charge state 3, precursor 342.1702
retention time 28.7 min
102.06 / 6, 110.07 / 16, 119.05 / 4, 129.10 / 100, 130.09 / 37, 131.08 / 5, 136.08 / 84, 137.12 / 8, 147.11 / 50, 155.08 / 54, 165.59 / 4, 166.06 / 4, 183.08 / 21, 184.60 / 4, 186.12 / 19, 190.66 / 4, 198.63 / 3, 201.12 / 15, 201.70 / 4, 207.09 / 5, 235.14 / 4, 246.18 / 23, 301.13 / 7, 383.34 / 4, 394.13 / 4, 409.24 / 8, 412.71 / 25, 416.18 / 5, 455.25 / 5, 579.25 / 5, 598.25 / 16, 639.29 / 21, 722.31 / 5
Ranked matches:
  EAGKDDYVK (prob. 99%)
Formula: C44H69N11O17 | Monoisotopic mass: 1023.4873 Da | Mass error: +1.4 ppm | Cleavages seen: 5 of 8 | Taxon: Homo sapiens | Residues the ladder does not order: E1-A2, G3-K4
Fragment ions:
102.06 / 6 <a1>, 110.07 / 16 <unassigned>, 119.05 / 4 <unassigned>, 129.10 / 100 <y1-H2O>, 130.09 / 37 <y1-NH3>, 131.08 / 5 <unassigned>, 136.08 / 84 <imm. Y>, 137.12 / 8 <unassigned>, 147.11 / 50 <y1>, 155.08 / 54 <unassigned>, 165.59 / 4 <unassigned>, 166.06 / 4 <unassigned>, 183.08 / 21 <b2-H2O>, 184.60 / 4 <b4-H2O^2+>, 186.12 / 19 <int GK>, 190.66 / 4 <unassigned>, 198.63 / 3 <unassigned>, 201.12 / 15 <unassigned>, 201.70 / 4 <unassigned>, 207.09 / 5 <unassigned>, 235.14 / 4 <unassigned>, 246.18 / 23 <y2>, 301.13 / 7 <unassigned>, 383.34 / 4 <unassigned>, 394.13 / 4 <unassigned>, 409.24 / 8 <y3>, 412.71 / 25 <y7^2+>, 416.18 / 5 <int GKDD>, 455.25 / 5 <unassigned>, 579.25 / 5 <unassigned>, 598.25 / 16 <b6-H2O>, 639.29 / 21 <y5>, 722.31 / 5 <unassigned>

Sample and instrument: Source species: Homo sapiens. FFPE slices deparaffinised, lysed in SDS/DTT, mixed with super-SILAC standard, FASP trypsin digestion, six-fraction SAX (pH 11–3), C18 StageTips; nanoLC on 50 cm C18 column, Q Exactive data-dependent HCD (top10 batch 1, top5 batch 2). Recorded for this sample: material: formalin-fixed paraffin-embedded tumor tissue; clinical group: diffuse large B-cell lymphoma; mixed: patient tumor and super-SILAC cell line standard; extract: tryptic peptides, strong anion exchange fractionation. Note that fragmentation was by HCD.